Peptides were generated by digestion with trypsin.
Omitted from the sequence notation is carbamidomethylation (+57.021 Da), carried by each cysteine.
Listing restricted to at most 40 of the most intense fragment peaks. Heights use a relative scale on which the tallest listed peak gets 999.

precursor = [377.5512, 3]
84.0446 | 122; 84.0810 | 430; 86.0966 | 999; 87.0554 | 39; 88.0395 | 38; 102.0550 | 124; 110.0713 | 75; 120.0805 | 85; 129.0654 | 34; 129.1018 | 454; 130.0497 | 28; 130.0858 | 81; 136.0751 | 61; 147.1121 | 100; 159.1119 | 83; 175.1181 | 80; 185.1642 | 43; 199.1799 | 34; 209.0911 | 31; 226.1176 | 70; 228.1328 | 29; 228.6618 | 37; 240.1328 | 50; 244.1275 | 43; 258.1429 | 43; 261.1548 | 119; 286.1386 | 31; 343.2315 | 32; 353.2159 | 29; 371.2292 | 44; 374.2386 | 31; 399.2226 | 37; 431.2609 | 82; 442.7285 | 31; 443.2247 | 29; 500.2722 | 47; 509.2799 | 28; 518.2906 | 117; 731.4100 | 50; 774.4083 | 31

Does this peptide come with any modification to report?
None.

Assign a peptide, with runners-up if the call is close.
LKELEKENK
Certainty: 98%
Other possibilities: none close

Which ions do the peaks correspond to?
84.0446 (imm(E-H2O)), 84.0810 (imm(K-NH3)), 86.0966 (imm(L/I)), 87.0554 (imm(N)), 102.0550 (imm(E)), 129.1018 (y1-H2O), 130.0858 (y1-NH3), 147.1121 (y1), 240.1328 (int. KE-H2O), 244.1275 (y2-NH3), 258.1429 (int. KE), 261.1548 (y2), 343.2315 (a3), 353.2159 (b3-H2O), 371.2292 (b3), 500.2722 (y8-H2O 2+), 509.2799 (y8 2+), 518.2906 (y4)

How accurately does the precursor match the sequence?
Using the theoretical m/z of 377.5520, one obtains an error of -2.2 ppm.

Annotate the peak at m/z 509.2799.
The peak at m/z 509.2799 comes from y8 2+, that is, the last 8 residues (KELEKENK), charge 2+.

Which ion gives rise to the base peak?
The ion imm(L/I) gives the peak at m/z 86.0966; it corresponds to the immonium ion of leucine or isoleucine.